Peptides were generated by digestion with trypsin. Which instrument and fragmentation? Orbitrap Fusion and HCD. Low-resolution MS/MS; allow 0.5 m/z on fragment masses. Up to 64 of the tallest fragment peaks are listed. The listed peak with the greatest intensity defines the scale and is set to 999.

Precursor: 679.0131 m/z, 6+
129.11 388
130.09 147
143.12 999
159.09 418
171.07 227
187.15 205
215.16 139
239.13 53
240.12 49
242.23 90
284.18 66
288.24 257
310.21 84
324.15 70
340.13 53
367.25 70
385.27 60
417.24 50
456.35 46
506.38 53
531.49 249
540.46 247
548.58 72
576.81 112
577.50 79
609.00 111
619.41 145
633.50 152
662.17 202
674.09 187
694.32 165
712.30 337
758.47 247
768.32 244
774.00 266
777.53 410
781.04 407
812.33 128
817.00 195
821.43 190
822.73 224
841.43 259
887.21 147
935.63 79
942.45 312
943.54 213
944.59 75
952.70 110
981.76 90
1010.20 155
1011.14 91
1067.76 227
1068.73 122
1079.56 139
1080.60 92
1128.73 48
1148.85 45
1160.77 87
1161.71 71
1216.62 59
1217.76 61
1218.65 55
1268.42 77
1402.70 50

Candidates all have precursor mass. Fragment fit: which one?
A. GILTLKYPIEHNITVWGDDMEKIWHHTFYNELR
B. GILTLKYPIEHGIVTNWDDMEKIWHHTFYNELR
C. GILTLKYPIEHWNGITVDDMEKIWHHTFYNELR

B, GILTLKYPIEHGIVTNWDDMEKIWHHTFYNELR. How many b and y ions match? 29 for A, 36 for B and 30 for C.

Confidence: very high, 99%
Peaks accounted for: a(2) 143.12; immonium W 159.09; b(2) 171.07; b(3) 284.18; y(2) 288.24; b(4)-H2O 367.25; b(4) 385.27; y(3) 417.24; y(8) 2+ 540.46; y(9) 2+ 609.00; b(11) 2+ 633.50; b(12) 2+ 662.17; y(5) 694.32; y(16) 3+ 712.30; y(11) 2+ 758.47; y(17) 3+ 774.00; y(18) 3+ 812.33; y(6) 841.43; y(13) 2+ 887.21; y(22) 3+ 935.63; y(7) 942.45; y(7) 13C 943.54; y(14) 2+ 952.70; y(15) 2+ 1010.20; y(16) 2+ 1067.76; y(8) 1079.56; y(8) 13C 1080.60; b(10) 1128.73; y(17) 2+ 1160.77; y(9) 1216.62; y(18) 2+ 1217.76